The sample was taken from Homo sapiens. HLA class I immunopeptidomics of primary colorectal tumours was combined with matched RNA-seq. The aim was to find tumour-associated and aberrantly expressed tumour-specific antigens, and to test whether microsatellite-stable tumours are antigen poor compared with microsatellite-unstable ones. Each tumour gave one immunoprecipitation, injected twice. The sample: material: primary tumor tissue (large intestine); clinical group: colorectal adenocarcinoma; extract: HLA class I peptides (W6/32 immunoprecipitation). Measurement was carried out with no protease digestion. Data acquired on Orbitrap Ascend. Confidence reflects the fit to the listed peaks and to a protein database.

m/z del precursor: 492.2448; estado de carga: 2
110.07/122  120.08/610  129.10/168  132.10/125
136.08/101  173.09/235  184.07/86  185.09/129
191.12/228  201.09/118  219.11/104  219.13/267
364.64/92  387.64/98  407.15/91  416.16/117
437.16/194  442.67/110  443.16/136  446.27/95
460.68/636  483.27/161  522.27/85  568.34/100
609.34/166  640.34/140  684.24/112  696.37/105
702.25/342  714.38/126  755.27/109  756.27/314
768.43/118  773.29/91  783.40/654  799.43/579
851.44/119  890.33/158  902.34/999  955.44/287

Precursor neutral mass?
982.475 Da, from (m/z − 1.00728) × 2.

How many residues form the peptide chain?
9 residues long.

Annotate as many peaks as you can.
y1 +L 132.10
y4 +SRA 446.27
y5 +Y 609.34
y6 +S 696.37
y7 +S 783.40
b2 +AE 201.09
a2 173.09
imm(Y) 136.08

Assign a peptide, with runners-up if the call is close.
AESSYSRAL 99%

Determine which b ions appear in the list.
b2.

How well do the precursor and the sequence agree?
The error is +3.1 ppm relative to the theoretical m/z of 492.2433.